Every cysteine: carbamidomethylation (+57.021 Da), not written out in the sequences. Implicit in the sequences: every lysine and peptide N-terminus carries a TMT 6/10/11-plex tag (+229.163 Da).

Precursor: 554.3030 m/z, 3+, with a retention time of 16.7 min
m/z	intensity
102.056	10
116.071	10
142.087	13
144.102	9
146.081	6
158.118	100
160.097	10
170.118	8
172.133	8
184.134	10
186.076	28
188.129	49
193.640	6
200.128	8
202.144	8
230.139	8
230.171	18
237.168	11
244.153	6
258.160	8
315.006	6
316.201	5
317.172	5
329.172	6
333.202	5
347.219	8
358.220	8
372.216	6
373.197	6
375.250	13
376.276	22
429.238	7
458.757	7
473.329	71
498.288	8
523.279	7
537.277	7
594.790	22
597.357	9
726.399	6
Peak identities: y2 (473.329), y1 (376.276), b8²⁺ (594.790), intact tag (230.171), y2²⁺ (237.168), Imm-E (102.056), b3-NH3 (597.357), b2²⁺ (258.160), b2-NH3 (498.288), b7²⁺ (537.277), b5²⁺ (429.238), b4²⁺ (372.216), b4-NH3 (726.399), b1²⁺ (193.640)
Call: REVENSEDPK
Match probability: 99%
Mods: only the fixed ones; Molecular formula: C64[13C]8H119N17[15N]2O25; Calculated monoisotopic mass: 1659.8834 Da; Explained intensity: 37%; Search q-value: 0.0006; Order taken from the database: V3-E4, S6-E7

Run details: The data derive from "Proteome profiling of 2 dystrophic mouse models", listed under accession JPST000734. The specimen is from Mus musculus. Conditions of this sample: strain: C57BL/6 background; material: tibialis anterior muscle; health: mixed: healthy and Duchenne muscular dystrophy models; time: 80 weeks of age; multiplexed genotypes: wild type, mdx, mdx52 (3 mice each); fraction: IEF fraction 44. Digest: trypsin. Mass spectrometer: Q Exactive. Fragmentation method: HCD.